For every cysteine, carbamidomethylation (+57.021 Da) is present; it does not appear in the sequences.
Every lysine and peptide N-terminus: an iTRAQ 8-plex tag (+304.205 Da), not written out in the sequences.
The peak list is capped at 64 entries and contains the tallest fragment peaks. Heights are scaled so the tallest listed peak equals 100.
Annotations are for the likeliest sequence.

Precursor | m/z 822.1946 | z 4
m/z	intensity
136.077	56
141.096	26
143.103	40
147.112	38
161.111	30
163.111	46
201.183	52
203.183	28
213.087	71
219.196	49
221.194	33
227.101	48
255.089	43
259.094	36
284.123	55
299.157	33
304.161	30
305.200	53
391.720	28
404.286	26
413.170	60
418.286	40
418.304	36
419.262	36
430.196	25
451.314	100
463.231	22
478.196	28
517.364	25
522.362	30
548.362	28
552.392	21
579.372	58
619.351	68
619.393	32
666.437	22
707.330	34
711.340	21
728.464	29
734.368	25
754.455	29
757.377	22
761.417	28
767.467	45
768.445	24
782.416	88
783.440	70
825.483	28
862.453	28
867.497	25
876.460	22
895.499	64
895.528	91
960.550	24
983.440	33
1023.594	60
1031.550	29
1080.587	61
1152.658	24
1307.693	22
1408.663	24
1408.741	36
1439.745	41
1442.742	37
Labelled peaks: y_1 (451.314), b_5 (895.528), b_6 (1023.594), int(PDAE) (413.170), y_3 (579.372), imm Y (136.077), y_5 (767.467), b_12 (1439.745), b_1 (418.304), y_11 (1408.741), y_2 (522.362), y_12++ (761.417), int(AETQ) (430.196), b_10-H2O (1307.693)
Candidate peptides:
  ISNYIQGASSGGVILLPDAETQTSGAK (good)
Formula: C129[13C]14H237N37[15N]2O48
Mass error: -6.7 ppm
Bond coverage: 10 of 26
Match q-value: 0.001
Observed mass: 3284.749 Da
Stretches of unproven order: S2-I5, G7-G12, V13-L15, P17-Q22, T23-S24

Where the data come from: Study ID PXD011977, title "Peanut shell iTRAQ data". Origin (species): Arachis hypogaea. Experimental condition: run type: fraction series; material: shell; extract: high-pH reversed-phase peptide fraction; itraq channels: mixed treatment conditions. Peptides were produced with trypsin as the protease. Instrument: TripleTOF 5600.